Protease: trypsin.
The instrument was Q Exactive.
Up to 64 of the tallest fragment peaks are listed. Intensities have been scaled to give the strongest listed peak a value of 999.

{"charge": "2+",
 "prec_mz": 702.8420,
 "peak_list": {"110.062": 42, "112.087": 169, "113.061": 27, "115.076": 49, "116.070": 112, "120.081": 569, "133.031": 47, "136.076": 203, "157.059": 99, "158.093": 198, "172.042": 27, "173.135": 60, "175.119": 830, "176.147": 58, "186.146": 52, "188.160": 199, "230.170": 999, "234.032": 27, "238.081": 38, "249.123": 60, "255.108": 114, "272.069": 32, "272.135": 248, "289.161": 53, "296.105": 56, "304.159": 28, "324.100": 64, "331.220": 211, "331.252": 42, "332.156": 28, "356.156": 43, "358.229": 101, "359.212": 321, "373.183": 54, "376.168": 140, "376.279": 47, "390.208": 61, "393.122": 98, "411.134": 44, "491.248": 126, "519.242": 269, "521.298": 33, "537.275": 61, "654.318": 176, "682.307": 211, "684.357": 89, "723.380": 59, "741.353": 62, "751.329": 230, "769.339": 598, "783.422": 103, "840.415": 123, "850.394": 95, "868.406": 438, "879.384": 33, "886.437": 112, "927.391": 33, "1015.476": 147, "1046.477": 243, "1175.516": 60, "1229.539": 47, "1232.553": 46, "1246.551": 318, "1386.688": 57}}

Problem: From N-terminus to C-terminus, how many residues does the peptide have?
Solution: Peptide length = 9 residues.

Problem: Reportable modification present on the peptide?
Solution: Yes. Modification(s): a TMT 6/10/11-plex tag on the N-terminus and carbamidomethylation on C2.

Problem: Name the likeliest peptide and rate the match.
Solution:
1. (tmt)-EC(cam)YSVFTNR | firm, 99%

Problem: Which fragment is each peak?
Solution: 112.087 immonium R-NH3; 120.081 immonium F; 136.076 immonium Y; 158.093 y1-NH3; 175.119 y1; 230.170 whole tag; 249.123 internal FT; 272.135 y2-NH3; 289.161 y2; 296.105 internal C(cam)Y-CO; 324.100 internal C(cam)Y; 331.220 a1; 359.212 b1; 373.183 y3-NH3; 390.208 y3; 393.122 internal C(cam)YS-H2O; 411.134 internal C(cam)YS; 491.248 a2; 519.242 b2; 537.275 y4; 654.318 a3; 682.307 b3; 723.380 y6; 751.329 b4-H2O; 769.339 b4; 840.415 a5; 850.394 b5-H2O; 868.406 b5; 886.437 y7; 1015.476 b6; 1046.477 y8

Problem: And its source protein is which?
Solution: Cytochrome P450 3A4 (CYP3A4, P08684), residues 97 to 105 (other genes whose proteins hold it: 2).

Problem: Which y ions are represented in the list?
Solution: y1, y2, y3, y4, y6, y7 and y8.

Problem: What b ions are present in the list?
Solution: b1, b2, b3, b4, b5 and b6.